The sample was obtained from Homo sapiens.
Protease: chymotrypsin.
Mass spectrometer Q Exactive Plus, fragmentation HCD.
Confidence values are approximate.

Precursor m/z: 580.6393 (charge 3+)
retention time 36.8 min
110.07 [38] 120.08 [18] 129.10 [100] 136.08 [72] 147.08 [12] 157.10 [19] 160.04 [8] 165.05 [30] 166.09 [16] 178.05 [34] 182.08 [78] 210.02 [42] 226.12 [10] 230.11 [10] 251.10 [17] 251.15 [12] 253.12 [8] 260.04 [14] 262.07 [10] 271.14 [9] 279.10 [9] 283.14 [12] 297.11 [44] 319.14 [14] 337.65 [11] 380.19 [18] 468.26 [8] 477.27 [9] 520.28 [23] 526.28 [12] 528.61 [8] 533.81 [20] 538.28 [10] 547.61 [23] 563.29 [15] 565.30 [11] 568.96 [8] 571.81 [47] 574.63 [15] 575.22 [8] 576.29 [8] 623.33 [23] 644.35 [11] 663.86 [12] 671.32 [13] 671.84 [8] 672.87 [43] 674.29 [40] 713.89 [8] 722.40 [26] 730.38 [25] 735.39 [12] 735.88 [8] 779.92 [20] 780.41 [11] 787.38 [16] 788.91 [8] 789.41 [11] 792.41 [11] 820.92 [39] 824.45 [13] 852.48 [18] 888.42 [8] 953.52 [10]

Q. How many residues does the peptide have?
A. Length: 15 residues.

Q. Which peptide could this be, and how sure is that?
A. VGNKC[Carbamidomethyl]DLTTKKVVDY
Estimated confidence: 99%
Other contenders: nothing close

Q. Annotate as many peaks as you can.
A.
129.10	a2
136.08	immonium Y
157.10	b2
182.08	y1
271.14	b3
279.10	y2-H2O
297.11	y2
337.65	b6²⁺
468.26	y8-H2O²⁺
477.27	y8²⁺
528.61	y13³⁺
533.81	y9²⁺
547.61	y14³⁺
574.63	p-H2O³⁺
623.33	y5
663.86	b12-H2O²⁺
672.87	b12²⁺
674.29	b6
713.89	b13-NH3²⁺
722.40	b13²⁺
735.39	y12²⁺
779.92	b14²⁺
787.38	b7
792.41	y13²⁺
820.92	y14²⁺
852.48	y7
888.42	b8
953.52	y8